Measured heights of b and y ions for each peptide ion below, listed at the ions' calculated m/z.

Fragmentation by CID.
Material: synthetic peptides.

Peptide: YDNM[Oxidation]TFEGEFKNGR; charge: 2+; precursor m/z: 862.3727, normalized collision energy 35
#1 m/z 279.0975 I 5 b2
#2 m/z 346.1833 I 15 y3
#3 m/z 393.1405 I 3 b3
#4 m/z 468.7303 I 3 y8++
#5 m/z 474.2783 I 20 y4
#6 m/z 540.1759 I 5 b4
#7 m/z 542.2645 I 5 y9++
#8 m/z 621.3467 I 52 y5
#9 m/z 641.2236 I 8 b5
#10 m/z 666.3061 I 10 y11++
#11 m/z 689.7846 I 7 b11++
#12 m/z 723.3275 I 95 y12++
#13 m/z 746.8061 I 5 b12++
#14 m/z 750.3893 I 13 y6
#15 m/z 775.3168 I 8 b13++
#16 m/z 780.8410 I 18 y13++
#17 m/z 788.2920 I 8 b6
#18 m/z 807.4108 I 100 y7
#19 m/z 917.3345 I 11 b7
#20 m/z 936.4534 I 51 y8
#21 m/z 1083.5217 I 28 y9
#22 m/z 1103.3986 I 7 b9
#23 m/z 1184.5695 I 31 y10
#24 m/z 1250.4670 I 7 b10
#25 m/z 1331.6049 I 3 y11
#26 m/z 1378.5620 I 5 b11
#27 m/z 1492.6050 I 3 b12
#28 m/z 1549.6263 I 5 b13

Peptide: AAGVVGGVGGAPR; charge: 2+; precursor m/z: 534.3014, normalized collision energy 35
#1 m/z 175.1190 I 2 y1
#2 m/z 200.1030 I 8 b3
#3 m/z 272.1717 I 26 y2
#4 m/z 299.1714 I 32 b4
#5 m/z 335.6852 I 1 y8++
#6 m/z 343.2088 I 8 y3
#7 m/z 385.2194 I 6 y9++
#8 m/z 398.2398 I 39 b5
#9 m/z 400.2303 I 22 y4
#10 m/z 434.7536 I 6 y10++
#11 m/z 455.2613 I 21 b6
#12 m/z 457.2518 I 59 y5
#13 m/z 463.2643 I 15 y11++
#14 m/z 498.7829 I 9 y12++
#15 m/z 512.2827 I 42 b7
#16 m/z 556.3202 I 10 y6
#17 m/z 611.3511 I 31 b8
#18 m/z 613.3416 I 25 y7
#19 m/z 668.3726 I 12 b9
#20 m/z 670.3631 I 94 y8
#21 m/z 725.3940 I 7 b10
#22 m/z 769.4315 I 100 y9
#23 m/z 796.4312 I 22 b11
#24 m/z 868.4999 I 1 y10
#25 m/z 893.4839 I 2 b12
#26 m/z 925.5214 I 2 y11

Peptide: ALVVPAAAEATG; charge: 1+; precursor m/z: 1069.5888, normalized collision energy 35
#1 m/z 383.2653 I 1 b4
#2 m/z 551.3552 I 2 b6
#3 m/z 622.3923 I 8 b7
#4 m/z 687.3308 I 63 y8
#5 m/z 693.4294 I 15 b8
#6 m/z 786.3992 I 18 y9
#7 m/z 822.4720 I 35 b9
#8 m/z 885.4677 I 2 y10
#9 m/z 893.5091 I 72 b10
#10 m/z 994.5568 I 100 b11

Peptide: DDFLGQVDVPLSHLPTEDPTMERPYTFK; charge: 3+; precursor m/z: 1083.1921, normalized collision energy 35
#1 m/z 378.1296 I 9 b3
#2 m/z 491.2137 I 5 b4
#3 m/z 548.2351 I 7 b5
#4 m/z 635.3184 I 62 y10++
#5 m/z 655.3450 I 4 y5
#6 m/z 676.2937 I 7 b6
#7 m/z 692.8319 I 7 y11++
#8 m/z 757.3532 I 4 y12++
#9 m/z 775.3621 I 13 b7
#10 m/z 811.4461 I 7 y6
#11 m/z 856.4034 I 20 y14++
#12 m/z 890.3890 I 7 b8
#13 m/z 912.9455 I 15 y15++
#14 m/z 940.4887 I 4 y7
#15 m/z 981.4749 I 9 y16++
#16 m/z 989.4575 I 13 b9
#17 m/z 1024.9910 I 7 y17++
#18 m/z 1071.5292 I 4 y8
#19 m/z 1172.5769 I 4 y9
#20 m/z 1179.5935 I 76 y20++
#21 m/z 1219.0651 I 2 b22++
#22 m/z 1237.1071 I 100 y21++
#23 m/z 1269.6296 I 36 y10
#24 m/z 1286.6263 I 67 b12
#25 m/z 1350.6705 I 11 y23++
#26 m/z 1379.1813 I 73 y24++
#27 m/z 1384.6566 I 5 y11
#28 m/z 1423.6852 I 4 b13
#29 m/z 1427.1736 I 4 b25++
#30 m/z 1435.7233 I 11 y25++
#31 m/z 1536.7693 I 15 b14
#32 m/z 1551.2317 I 4 b27++
#33 m/z 1711.7996 I 13 y14
#34 m/z 1863.9124 I 2 b17
#35 m/z 1978.9392 I 11 b18

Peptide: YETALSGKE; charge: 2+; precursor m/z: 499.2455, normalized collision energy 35
#1 m/z 293.1132 I 52 b2
#2 m/z 333.1768 I 11 y3
#3 m/z 394.1609 I 11 b3
#4 m/z 420.2089 I 37 y4
#5 m/z 425.7189 I 33 b8++
#6 m/z 465.1980 I 7 b4
#7 m/z 533.2930 I 19 y5
#8 m/z 578.2820 I 11 b5
#9 m/z 604.3301 I 15 y6
#10 m/z 665.3141 I 7 b6
#11 m/z 705.3777 I 100 y7
#12 m/z 850.4305 I 15 b8

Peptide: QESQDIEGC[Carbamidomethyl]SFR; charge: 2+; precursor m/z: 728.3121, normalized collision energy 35
#1 m/z 258.1085 I 3 b2
#2 m/z 322.1874 I 5 y2
#3 m/z 409.2194 I 18 y3
#4 m/z 556.2455 I 3 y9++
#5 m/z 569.2501 I 8 y4
#6 m/z 588.2260 I 5 b5
#7 m/z 599.7615 I 8 y10++
#8 m/z 626.2715 I 74 y5
#9 m/z 701.3101 I 8 b6
#10 m/z 755.3141 I 100 y6
#11 m/z 830.3527 I 8 b7
#12 m/z 868.3982 I 29 y7
#13 m/z 983.4251 I 29 y8
#14 m/z 1047.4048 I 3 b9
#15 m/z 1111.4836 I 5 y9
#16 m/z 1198.5157 I 24 y10

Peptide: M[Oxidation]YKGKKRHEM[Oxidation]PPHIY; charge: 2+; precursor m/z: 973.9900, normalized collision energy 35
#1 m/z 432.2242 I 13 y3
#2 m/z 626.3297 I 70 y5
#3 m/z 661.3288 I 4 b10++
#4 m/z 709.8552 I 13 b11++
#5 m/z 752.4124 I 9 b6
#6 m/z 754.8932 I 13 y12++
#7 m/z 773.3651 I 39 y6
#8 m/z 818.9407 I 39 y13++
#9 m/z 826.9111 I 39 b13++
#10 m/z 883.4531 I 100 b14++
#11 m/z 900.4724 I 22 y14++
#12 m/z 902.4077 I 9 y7
#13 m/z 908.5135 I 17 b7
#14 m/z 1039.4666 I 26 y8
#15 m/z 1045.5724 I 4 b8
#16 m/z 1174.6150 I 43 b9
#17 m/z 1195.5677 I 13 y9
#18 m/z 1321.6504 I 35 b10
#19 m/z 1323.6626 I 13 y10
#20 m/z 1515.7559 I 9 b12

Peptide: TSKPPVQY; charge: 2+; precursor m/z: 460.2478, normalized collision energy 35
#1 m/z 182.0812 I 44 y1
#2 m/z 189.0870 I 19 b2
#3 m/z 305.6816 I 3 b6++
#4 m/z 310.1397 I 21 y2
#5 m/z 317.1819 I 16 b3
#6 m/z 366.2080 I 1 y6++
#7 m/z 369.7109 I 100 b7++
#8 m/z 409.2082 I 2 y3
#9 m/z 414.2347 I 2 b4
#10 m/z 506.2609 I 1 y4
#11 m/z 603.3137 I 64 y5
#12 m/z 610.3559 I 44 b6
#13 m/z 731.4086 I 46 y6
#14 m/z 738.4145 I 83 b7
#15 m/z 818.4407 I 5 y7

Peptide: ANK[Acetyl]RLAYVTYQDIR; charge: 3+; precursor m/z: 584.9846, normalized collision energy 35
#1 m/z 175.1190 I 2 y1
#2 m/z 288.2030 I 37 y2
#3 m/z 313.1927 I 2 b5++
#4 m/z 347.6796 I 8 y5++
#5 m/z 348.7112 I 9 b6++
#6 m/z 356.1928 I 1 b3
#7 m/z 398.2034 I 20 y6++
#8 m/z 403.2299 I 16 y3
#9 m/z 430.2429 I 22 b7++
#10 m/z 447.7376 I 11 y7++
#11 m/z 479.7771 I 66 b8++
#12 m/z 512.2939 I 6 b4
#13 m/z 529.2693 I 12 y8++
#14 m/z 530.3009 I 44 b9++
#15 m/z 531.2885 I 48 y4
#16 m/z 611.8326 I 17 b10++
#17 m/z 625.3780 I 4 b5
#18 m/z 675.8619 I 16 b11++
#19 m/z 694.3519 I 60 y5
#20 m/z 696.4152 I 22 b6
#21 m/z 699.3804 I 2 y11++
#22 m/z 733.3754 I 34 b12++
#23 m/z 784.4332 I 8 y12++
#24 m/z 789.9174 I 9 b13++
#25 m/z 795.3995 I 100 y6
#26 m/z 859.4785 I 25 b7
#27 m/z 894.4680 I 20 y7
#28 m/z 958.5469 I 24 b8
#29 m/z 1057.5312 I 10 y8
#30 m/z 1059.5946 I 7 b9
#31 m/z 1222.6578 I 1 b10

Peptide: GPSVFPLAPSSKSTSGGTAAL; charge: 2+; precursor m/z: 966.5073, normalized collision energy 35
#1 m/z 341.1819 I 1 b4
#2 m/z 488.2504 I 7 b5
#3 m/z 489.2667 I 2 y6
#4 m/z 576.2988 I 3 y7
#5 m/z 582.2988 I 1 y13++
#6 m/z 585.3031 I 4 b6
#7 m/z 677.3464 I 2 y8
#8 m/z 698.3872 I 11 b7
#9 m/z 722.8857 I 16 y16++
#10 m/z 750.8883 I 4 b16++
#11 m/z 764.3785 I 4 y9
#12 m/z 769.4243 I 48 b8
#13 m/z 796.4199 I 22 y17++
#14 m/z 829.9229 I 4 b18++
#15 m/z 845.9542 I 3 y18++
#16 m/z 865.4414 I 13 b19++
#17 m/z 866.4771 I 6 b9
#18 m/z 892.4734 I 46 y10
#19 m/z 900.9600 I 25 b20++
#20 m/z 979.5055 I 4 y11
#21 m/z 1040.5411 I 2 b11
#22 m/z 1163.5902 I 100 y13
#23 m/z 1168.6361 I 5 b12
#24 m/z 1234.6273 I 26 y14
#25 m/z 1255.6681 I 2 b13
#26 m/z 1347.7114 I 5 y15
#27 m/z 1356.7158 I 6 b14
#28 m/z 1443.7478 I 8 b15
#29 m/z 1444.7642 I 89 y16
#30 m/z 1500.7693 I 2 b16
#31 m/z 1591.8326 I 12 y17

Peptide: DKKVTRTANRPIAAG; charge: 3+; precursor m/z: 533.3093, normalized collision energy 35
#1 m/z 244.1292 I 5 b2
#2 m/z 471.2926 I 2 b4
#3 m/z 513.7938 I 3 y10++
#4 m/z 564.3176 I 15 y11++
#5 m/z 585.8387 I 2 b10++
#6 m/z 613.8518 I 54 y12++
#7 m/z 677.8993 I 100 y13++
#8 m/z 690.9072 I 3 b12++
#9 m/z 726.4257 I 10 b13++
#10 m/z 761.9443 I 3 b14++

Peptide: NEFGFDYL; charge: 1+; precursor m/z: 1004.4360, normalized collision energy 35
#1 m/z 295.1652 I 1 y2
#2 m/z 391.1612 I 8 b3
#3 m/z 448.1827 I 8 b4
#4 m/z 557.2606 I 5 y4
#5 m/z 595.2511 I 22 b5
#6 m/z 614.2820 I 12 y5
#7 m/z 710.2780 I 47 b6
#8 m/z 761.3505 I 80 y6
#9 m/z 873.3414 I 100 b7
#10 m/z 890.3931 I 6 y7

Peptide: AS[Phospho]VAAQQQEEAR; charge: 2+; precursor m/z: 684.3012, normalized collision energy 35
#1 m/z 239.0428 I 2 b2
#2 m/z 246.1561 I 23 y2
#3 m/z 338.1112 I 5 b3
#4 m/z 375.1987 I 29 y3
#5 m/z 409.1483 I 13 b4
#6 m/z 444.7121 I 5 y7++
#7 m/z 480.1854 I 19 b5
#8 m/z 504.2412 I 46 y4
#9 m/z 515.7493 I 16 y9++
#10 m/z 565.2834 I 32 y10++
#11 m/z 608.2440 I 5 b6
#12 m/z 632.2998 I 59 y5
#13 m/z 648.7827 I 12 y11++
#14 m/z 736.3026 I 5 b7
#15 m/z 760.3584 I 89 y6
#16 m/z 864.3611 I 5 b8
#17 m/z 888.4170 I 100 y7
#18 m/z 959.4541 I 83 y8
#19 m/z 993.4037 I 4 b9
#20 m/z 1030.4912 I 50 y9
#21 m/z 1122.4463 I 6 b10
#22 m/z 1129.5596 I 2 y10
#23 m/z 1193.4834 I 4 b11

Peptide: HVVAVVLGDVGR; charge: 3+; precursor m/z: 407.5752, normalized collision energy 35
#1 m/z 232.1404 I 5 y2
#2 m/z 237.1346 I 2 b2
#3 m/z 252.1323 I 1 y5++
#4 m/z 303.1921 I 19 b6++
#5 m/z 308.6743 I 41 y6++
#6 m/z 331.2088 I 4 y3
#7 m/z 336.2030 I 3 b3
#8 m/z 358.2085 I 7 y7++
#9 m/z 359.7342 I 100 b7++
#10 m/z 388.2449 I 32 b8++
#11 m/z 446.2358 I 20 y4
#12 m/z 495.2926 I 10 b10++
#13 m/z 503.2572 I 98 y5
#14 m/z 506.3085 I 16 b5
#15 m/z 605.3770 I 60 b6
#16 m/z 616.3413 I 15 y6